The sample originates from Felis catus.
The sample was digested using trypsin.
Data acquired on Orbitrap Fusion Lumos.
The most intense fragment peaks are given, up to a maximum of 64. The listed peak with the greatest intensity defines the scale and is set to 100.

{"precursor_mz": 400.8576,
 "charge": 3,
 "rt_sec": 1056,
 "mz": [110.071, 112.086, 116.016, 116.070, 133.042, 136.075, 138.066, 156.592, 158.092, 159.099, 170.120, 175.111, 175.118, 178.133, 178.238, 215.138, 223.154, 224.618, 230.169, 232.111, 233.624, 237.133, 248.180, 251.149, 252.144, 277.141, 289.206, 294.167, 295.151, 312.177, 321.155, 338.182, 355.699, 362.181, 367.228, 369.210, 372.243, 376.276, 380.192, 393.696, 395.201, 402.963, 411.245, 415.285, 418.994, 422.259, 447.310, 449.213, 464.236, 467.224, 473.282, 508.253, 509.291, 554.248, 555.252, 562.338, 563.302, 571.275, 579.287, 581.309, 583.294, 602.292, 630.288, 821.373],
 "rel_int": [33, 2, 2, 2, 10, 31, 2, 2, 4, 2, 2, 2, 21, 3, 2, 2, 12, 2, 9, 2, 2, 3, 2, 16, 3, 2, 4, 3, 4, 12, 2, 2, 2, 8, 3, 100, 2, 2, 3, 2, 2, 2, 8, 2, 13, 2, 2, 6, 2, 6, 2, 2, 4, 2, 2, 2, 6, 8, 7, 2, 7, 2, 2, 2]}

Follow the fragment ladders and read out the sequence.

Neutral mass 1199.551 Da (precursor m/z 400.8576, 3+).

y series from the C-terminal end, starting value H2O + H+ (19.018):
y1 175.118: +156.100 = R
y2 312.177: +137.059 = H
y3 411.245: +99.068 = V
y4 571.275: +160.030 = C(+57.02)
y6 821.373: +250.098 = a gap consistent with S + Y
From the end of the y ladder to the whole peptide (MH+): 379.19 = a gap (residues unknown)

b series | from N-terminus | start H+ (1.007):
b2 251.149: +250.142 = a gap consistent with H + L/I
b3 380.192: +129.043 = E
b4 467.224: +87.032 = S
b5 630.288: +163.064 = Y

Putting the steps together: [250.142 Da]ESYC[+57.0215]VHR. This is not a full sequence.

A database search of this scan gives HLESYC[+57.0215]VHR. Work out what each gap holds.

HL accounts for the 250.142 gap (calc. 250.143).
Its calculated mass is 1199.551 Da, and the precursor gives 1199.551.

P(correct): 0.99
Ion assignments: y(1) = 175.118, y(2) = 312.177, y(2) 2+ = 156.592, y(3) = 411.245, y(4) = 571.275, y(6) = 821.373, b(2) = 251.149, b(3) = 380.192, b(4) = 467.224, b(5) = 630.288, y(1)-NH3 = 158.092, y(2)-H2O = 294.167, y(2)-NH3 = 295.151, y(4)-NH3 = 554.248, b(3)-H2O = 362.181, b(4)-H2O = 449.213, a(2) = 223.154, a(5) = 602.292, int VH = 237.133, immonium H = 110.071, immonium R-NH3 = 112.086, immonium C(cam) = 133.042, immonium Y = 136.075